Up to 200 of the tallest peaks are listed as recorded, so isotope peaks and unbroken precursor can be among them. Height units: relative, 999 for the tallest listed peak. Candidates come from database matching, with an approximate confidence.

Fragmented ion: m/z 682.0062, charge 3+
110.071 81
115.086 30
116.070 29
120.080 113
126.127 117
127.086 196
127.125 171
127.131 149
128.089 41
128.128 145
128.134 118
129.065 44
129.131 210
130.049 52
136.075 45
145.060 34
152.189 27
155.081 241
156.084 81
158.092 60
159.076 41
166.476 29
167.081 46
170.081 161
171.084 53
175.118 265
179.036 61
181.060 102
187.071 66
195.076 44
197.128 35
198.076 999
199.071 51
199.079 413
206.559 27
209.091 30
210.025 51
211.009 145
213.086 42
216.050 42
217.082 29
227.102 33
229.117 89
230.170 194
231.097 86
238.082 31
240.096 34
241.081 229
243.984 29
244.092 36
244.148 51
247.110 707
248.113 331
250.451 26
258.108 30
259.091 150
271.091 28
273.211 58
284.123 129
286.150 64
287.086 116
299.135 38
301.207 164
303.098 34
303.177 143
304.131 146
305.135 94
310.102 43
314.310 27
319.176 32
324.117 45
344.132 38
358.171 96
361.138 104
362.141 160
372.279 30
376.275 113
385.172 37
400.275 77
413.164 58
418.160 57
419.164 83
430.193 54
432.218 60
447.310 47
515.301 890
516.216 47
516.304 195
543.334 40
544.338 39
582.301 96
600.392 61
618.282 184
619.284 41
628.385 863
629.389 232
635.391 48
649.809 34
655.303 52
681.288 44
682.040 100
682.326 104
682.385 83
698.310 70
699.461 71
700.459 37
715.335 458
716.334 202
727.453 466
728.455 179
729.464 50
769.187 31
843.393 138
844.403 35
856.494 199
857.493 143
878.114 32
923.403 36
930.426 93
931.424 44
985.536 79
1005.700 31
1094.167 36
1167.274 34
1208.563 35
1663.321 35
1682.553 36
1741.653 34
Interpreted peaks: y1 at 175.118, y2 at 303.177, y3 at 432.218, y5 at 618.282, y6 at 715.335, y6(2+) at 358.171, y8 at 843.393, y9 at 930.426, b1 at 301.207, b2 at 400.275, b3 at 515.301, b4 at 628.385, b5 at 727.453, b6 at 856.494, b7 at 985.536, y1-NH3 at 158.092, y2-NH3 at 286.150, y6-NH3 at 698.310, y7-NH3(2+) at 385.172, a1 at 273.211, a2 at 372.279, a4 at 600.392, a5 at 699.461, PG-CO internal at 127.086, GA internal at 129.065, SG internal at 145.060, PG internal at 155.081, GE-CO internal at 159.076, GE internal at 187.071, ES-H2O internal at 199.071, ES internal at 217.082, DL internal at 229.117, EE-CO internal at 231.097, EQ-H2O internal at 240.096, EE-H2O internal at 241.081, EQ internal at 258.108, EE internal at 259.091, PGE internal at 284.123, PGEE internal at 413.164, cleaved tag at 230.170, tag reporter at 126.127, tag reporter at 127.125, tag reporter at 127.131, tag reporter at 128.128, tag reporter at 128.134, tag reporter at 129.131, PG-CO internal M+1 at 128.089, b3 M+1 at 516.304, y5 M+1 at 619.284, b4 M+1 at 629.389, a5 M+1 at 700.459, y6 M+1 at 716.334, b5 M+1 at 728.455, b5 M+2 at 729.464, y8 M+1 at 844.403, b6 M+1 at 857.493, y9 M+1 at 931.424
Proposed peptide: [TMT6plex]-AVDLVEEESGAPGEEQR
P(correct): 99%
Modified residues: a TMT 6/10/11-plex tag on the N-terminus
Molecular formula: C82[13C]4H139N22[15N]O34
Protein: Pre-mRNA-splicing factor ATP-dependent RNA helicase DHX16 (DHX16, O60231)
Protein positions: 311-327
Taxon: Homo sapiens
Order not shown by the fragments: G10-A11, G13-E14

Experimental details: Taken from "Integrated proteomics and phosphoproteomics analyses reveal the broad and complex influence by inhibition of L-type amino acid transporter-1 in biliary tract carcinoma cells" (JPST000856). Taxon: Homo sapiens. Conditions of this sample: strain: KKU-055; material: biliary tract cancer cells; extract: whole proteome. The peptides come from proteins digested with trypsin. The experiment used Q Exactive as its mass spectrometer.